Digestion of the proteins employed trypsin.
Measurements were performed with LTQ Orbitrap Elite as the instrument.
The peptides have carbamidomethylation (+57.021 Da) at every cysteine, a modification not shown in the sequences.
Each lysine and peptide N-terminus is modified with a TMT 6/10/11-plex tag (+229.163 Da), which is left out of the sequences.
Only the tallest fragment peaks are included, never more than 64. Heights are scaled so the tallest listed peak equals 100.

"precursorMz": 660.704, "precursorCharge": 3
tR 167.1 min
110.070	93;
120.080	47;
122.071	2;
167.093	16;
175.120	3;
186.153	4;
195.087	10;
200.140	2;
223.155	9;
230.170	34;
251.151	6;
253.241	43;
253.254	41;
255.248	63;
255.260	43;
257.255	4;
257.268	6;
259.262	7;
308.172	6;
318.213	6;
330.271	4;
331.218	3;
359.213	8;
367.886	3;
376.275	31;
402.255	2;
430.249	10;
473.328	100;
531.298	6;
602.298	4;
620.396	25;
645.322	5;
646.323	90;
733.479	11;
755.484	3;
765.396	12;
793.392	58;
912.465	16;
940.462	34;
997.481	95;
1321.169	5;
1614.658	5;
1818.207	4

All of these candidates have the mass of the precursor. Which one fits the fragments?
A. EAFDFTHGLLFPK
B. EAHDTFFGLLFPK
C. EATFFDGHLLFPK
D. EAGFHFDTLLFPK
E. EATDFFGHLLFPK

E, that is, EATDFFGHLLFPK. b and y ions matched to peaks: 7 for A, 6 for B, 9 for C, 6 for D and 11 for E.

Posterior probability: 99%
Fragment ions: {"y1": 376.275, "y2": 473.328, "y3": 620.396, "y4": 733.479, "b1": 359.213, "b2": 430.249, "b3": 531.298, "b4": 646.323, "b5": 793.392, "b6": 940.462, "b7": 997.481, "a1": 331.218, "a2": 402.255, "a5": 765.396, "a6": 912.465, "GH-CO internal": 167.093, "GH internal": 195.087, "HL-CO internal": 223.155, "HL internal": 251.151, "GHL internal": 308.172, "immonium H": 110.070, "immonium F": 120.080, "whole tag": 230.170}